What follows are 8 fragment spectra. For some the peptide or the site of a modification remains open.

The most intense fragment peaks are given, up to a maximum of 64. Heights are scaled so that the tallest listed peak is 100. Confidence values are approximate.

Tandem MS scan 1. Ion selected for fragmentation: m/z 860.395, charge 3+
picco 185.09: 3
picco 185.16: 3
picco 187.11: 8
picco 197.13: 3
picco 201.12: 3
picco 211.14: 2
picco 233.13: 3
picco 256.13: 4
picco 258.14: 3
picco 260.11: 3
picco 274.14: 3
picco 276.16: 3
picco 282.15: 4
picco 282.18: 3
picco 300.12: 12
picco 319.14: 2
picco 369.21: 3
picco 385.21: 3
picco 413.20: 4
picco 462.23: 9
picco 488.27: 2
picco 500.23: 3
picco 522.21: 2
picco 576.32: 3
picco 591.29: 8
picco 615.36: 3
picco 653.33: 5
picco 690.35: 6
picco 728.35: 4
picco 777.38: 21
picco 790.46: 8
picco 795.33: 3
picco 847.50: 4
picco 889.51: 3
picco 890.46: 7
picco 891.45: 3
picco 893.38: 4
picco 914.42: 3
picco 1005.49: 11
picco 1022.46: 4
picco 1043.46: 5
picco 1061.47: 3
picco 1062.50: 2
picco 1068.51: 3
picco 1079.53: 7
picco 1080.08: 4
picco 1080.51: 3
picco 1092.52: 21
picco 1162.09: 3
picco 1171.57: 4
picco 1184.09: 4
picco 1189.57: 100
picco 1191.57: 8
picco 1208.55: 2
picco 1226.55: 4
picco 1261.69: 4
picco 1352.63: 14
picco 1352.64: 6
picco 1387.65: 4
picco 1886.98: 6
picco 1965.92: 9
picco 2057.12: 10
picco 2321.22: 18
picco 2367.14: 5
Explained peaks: none
Rank 1: not identified

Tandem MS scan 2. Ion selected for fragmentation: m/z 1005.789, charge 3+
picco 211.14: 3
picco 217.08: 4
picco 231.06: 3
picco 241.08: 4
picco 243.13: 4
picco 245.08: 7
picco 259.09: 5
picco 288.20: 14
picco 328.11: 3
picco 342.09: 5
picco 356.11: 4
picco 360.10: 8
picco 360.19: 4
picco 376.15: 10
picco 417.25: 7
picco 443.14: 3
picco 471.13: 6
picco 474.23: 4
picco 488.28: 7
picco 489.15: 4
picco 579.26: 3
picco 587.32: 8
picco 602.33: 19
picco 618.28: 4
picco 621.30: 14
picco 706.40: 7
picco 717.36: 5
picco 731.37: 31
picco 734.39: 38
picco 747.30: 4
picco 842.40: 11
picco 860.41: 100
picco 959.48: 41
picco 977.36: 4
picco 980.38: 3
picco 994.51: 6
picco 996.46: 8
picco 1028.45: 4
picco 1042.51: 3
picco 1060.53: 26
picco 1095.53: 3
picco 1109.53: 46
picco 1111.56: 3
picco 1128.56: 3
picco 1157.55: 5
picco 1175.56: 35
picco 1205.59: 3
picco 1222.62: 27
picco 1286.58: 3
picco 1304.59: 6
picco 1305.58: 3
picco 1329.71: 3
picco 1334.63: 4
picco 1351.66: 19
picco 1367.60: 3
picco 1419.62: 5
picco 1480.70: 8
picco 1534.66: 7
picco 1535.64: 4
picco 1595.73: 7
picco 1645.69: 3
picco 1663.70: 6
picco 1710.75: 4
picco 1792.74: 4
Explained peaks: none
Rank 1: unidentified

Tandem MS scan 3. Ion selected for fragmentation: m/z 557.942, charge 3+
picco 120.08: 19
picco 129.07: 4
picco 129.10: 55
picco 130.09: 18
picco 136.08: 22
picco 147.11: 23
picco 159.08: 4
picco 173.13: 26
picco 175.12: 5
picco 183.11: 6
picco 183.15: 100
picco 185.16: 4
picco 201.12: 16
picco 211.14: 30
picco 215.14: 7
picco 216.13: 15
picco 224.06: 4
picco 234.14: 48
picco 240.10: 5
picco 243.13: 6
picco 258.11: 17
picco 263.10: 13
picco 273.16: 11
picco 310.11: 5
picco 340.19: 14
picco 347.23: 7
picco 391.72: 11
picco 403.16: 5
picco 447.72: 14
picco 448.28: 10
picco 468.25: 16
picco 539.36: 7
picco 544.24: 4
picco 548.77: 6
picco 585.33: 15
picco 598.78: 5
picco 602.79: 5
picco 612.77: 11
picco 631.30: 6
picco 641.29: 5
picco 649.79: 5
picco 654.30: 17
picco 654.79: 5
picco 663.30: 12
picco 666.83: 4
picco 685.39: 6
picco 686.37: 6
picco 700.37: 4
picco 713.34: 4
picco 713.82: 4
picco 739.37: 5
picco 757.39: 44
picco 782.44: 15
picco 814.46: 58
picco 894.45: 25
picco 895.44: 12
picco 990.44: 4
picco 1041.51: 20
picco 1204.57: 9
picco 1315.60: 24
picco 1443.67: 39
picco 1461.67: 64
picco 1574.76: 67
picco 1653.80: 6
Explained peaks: none
Rank 1: unassigned

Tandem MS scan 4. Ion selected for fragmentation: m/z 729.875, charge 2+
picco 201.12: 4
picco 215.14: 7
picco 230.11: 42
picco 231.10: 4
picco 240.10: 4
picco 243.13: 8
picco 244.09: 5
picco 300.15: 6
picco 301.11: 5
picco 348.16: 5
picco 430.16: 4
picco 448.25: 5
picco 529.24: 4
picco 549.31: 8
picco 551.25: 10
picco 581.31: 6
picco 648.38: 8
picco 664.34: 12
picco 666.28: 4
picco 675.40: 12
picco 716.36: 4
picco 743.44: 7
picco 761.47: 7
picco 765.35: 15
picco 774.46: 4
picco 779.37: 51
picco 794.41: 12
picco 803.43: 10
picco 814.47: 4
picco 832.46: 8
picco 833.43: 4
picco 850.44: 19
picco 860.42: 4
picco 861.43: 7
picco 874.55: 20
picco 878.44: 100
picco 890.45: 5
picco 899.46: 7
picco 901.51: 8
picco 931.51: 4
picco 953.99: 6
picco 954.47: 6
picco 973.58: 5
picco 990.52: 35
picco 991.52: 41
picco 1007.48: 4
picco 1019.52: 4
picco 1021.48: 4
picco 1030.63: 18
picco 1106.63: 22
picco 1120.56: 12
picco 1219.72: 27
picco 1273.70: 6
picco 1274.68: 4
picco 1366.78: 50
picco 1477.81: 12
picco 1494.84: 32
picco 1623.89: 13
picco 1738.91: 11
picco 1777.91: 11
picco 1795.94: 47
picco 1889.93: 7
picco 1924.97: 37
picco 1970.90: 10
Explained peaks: none
Rank 1: unidentified

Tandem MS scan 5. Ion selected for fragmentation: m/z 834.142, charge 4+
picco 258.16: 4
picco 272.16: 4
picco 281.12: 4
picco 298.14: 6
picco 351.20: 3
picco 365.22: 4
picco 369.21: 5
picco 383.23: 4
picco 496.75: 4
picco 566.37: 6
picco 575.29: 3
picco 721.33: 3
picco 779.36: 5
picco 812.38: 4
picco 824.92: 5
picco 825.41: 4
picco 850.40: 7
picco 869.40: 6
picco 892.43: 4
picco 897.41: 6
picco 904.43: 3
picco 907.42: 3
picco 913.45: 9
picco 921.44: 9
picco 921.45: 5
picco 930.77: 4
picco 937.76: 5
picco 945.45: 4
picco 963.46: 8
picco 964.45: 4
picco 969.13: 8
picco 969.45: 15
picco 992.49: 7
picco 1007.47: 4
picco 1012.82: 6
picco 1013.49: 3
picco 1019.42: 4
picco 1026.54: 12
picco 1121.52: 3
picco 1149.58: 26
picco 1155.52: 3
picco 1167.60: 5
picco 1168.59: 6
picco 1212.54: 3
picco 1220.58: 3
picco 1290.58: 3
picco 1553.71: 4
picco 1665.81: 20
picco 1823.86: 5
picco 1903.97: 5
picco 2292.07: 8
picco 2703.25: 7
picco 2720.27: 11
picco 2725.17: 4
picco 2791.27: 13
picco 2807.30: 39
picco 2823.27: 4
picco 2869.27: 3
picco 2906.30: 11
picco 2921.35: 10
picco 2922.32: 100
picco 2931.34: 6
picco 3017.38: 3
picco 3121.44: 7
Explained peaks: none
Rank 1: none found

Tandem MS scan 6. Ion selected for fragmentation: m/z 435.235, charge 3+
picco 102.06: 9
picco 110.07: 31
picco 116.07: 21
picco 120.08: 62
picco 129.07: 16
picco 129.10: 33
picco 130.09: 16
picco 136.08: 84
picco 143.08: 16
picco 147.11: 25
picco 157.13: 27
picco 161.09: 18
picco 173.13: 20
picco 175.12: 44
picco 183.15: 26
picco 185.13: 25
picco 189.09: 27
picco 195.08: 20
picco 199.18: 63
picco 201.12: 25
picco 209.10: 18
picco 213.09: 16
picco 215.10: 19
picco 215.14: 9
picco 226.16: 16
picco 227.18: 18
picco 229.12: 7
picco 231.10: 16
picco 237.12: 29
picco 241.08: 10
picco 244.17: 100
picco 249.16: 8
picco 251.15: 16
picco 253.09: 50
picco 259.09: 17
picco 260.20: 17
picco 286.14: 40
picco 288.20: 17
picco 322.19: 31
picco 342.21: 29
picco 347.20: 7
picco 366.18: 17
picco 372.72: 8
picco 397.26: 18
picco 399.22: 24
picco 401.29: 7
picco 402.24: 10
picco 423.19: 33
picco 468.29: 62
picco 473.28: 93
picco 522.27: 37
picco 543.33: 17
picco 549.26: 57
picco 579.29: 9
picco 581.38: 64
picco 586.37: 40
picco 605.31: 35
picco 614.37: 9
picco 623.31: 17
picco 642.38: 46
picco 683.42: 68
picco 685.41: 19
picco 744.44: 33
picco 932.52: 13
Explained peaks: none
Rank 1: unidentified

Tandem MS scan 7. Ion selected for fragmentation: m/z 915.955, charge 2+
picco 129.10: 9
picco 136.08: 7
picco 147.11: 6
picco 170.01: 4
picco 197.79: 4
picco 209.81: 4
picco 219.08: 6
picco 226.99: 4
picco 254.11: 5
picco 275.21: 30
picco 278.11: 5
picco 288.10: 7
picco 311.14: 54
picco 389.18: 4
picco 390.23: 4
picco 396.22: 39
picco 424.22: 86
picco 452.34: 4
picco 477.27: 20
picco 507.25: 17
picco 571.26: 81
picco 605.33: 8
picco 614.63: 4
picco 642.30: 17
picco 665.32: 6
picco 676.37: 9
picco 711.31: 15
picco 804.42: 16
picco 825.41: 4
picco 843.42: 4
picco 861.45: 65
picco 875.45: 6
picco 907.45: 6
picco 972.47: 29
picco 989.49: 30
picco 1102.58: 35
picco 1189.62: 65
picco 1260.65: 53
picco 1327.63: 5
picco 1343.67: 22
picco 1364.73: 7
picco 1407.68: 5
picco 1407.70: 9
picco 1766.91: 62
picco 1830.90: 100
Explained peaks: 129.10 = y1-H2O, 147.11 = y1, 219.08 = int. M[+15.9949]A, 254.11 = b3, 275.21 = y2, 311.14 = b4, 390.23 = y3, 396.22 = a5, 424.22 = b5, 477.27 = y4, 507.25 = b6-CH4SO, 571.26 = b6, 605.33 = y5, 642.30 = b7, 676.37 = y6, 711.31 = b8-H2O, 804.42 = y8, 843.42 = y9-H2O, 861.45 = y9, 907.45 = prec-NH3²⁺, 972.47 = y10-NH3, 989.49 = y10, 1102.58 = y11, 1189.62 = y12, 1260.65 = y13, 1407.68 = y14, 1830.90 = prec
Rank 1: [-17.0265]-QAAGLM[+15.9949]ASLQGGAAQSDKK
Est. probability: 0.99
Formula: C75H127N23O28S; Calculated mass: 1829.8942 Da; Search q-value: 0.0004

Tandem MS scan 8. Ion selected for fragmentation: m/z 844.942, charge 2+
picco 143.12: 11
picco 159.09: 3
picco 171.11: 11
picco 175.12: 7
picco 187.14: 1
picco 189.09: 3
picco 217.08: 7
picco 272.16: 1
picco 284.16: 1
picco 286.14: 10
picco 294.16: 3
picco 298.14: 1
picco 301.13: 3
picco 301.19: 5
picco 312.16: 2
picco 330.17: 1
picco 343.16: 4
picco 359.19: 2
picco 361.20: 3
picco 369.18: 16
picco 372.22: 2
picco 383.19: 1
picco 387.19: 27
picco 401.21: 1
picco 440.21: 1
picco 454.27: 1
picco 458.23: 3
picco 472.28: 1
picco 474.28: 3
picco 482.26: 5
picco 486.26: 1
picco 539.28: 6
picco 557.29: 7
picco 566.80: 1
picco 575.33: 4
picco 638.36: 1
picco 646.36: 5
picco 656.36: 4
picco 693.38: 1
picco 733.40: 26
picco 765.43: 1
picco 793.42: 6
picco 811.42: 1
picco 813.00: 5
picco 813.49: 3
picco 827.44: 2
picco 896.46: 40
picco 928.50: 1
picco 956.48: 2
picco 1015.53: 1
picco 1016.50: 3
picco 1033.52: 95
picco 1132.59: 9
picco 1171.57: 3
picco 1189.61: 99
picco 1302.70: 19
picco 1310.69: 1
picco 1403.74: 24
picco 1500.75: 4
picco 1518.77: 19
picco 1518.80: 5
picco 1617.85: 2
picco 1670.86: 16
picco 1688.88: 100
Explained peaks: 143.12 = a2, 159.09 = immonium W, 171.11 = b2, 175.12 = y1, 189.09 = int. DT-CO, 217.08 = int. DT, 272.16 = int. TIG, 286.14 = b3, 294.16 = int. GVH, 301.13 = int. HY, 312.16 = int. DTI-H2O, 330.17 = int. DTI, 359.19 = a4, 361.20 = y2, 369.18 = b4-H2O, 387.19 = b4, 474.28 = y3, 482.26 = b5-H2O, 539.28 = b6-H2O, 557.29 = b6, 566.80 = y9²⁺, 575.33 = y4, 638.36 = b7-H2O, 646.36 = y5, 656.36 = b7, 693.38 = y12-H2O²⁺, 733.40 = y6, 765.43 = a8, 793.42 = b8, 896.46 = y7, 956.48 = b9, 1016.50 = y8-NH3, 1033.52 = y8, 1132.59 = y9, 1189.61 = y10, 1302.70 = y11, 1403.74 = y12, 1500.75 = y13-H2O, 1518.77 = y13, 1617.85 = y14, 1688.88 = prec
Rank 1: AVDTIGVHYSATLWR
Est. probability: 0.99
Formula: C77H117N21O22; Calculated mass: 1687.8682 Da; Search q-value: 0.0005

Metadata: The sample material stems from Sordaria macrospora. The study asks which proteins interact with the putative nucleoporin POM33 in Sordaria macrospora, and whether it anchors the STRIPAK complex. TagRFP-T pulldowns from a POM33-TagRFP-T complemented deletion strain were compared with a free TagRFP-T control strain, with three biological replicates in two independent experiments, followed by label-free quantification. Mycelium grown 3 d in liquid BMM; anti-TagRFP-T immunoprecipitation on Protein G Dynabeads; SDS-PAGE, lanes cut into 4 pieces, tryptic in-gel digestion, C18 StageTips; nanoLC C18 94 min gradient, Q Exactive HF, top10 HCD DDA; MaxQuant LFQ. Digestion: trypsin. MS/MS acquired on Q Exactive HF. Fragment peaks have been charge-reduced to 1+ wherever their charge could be determined.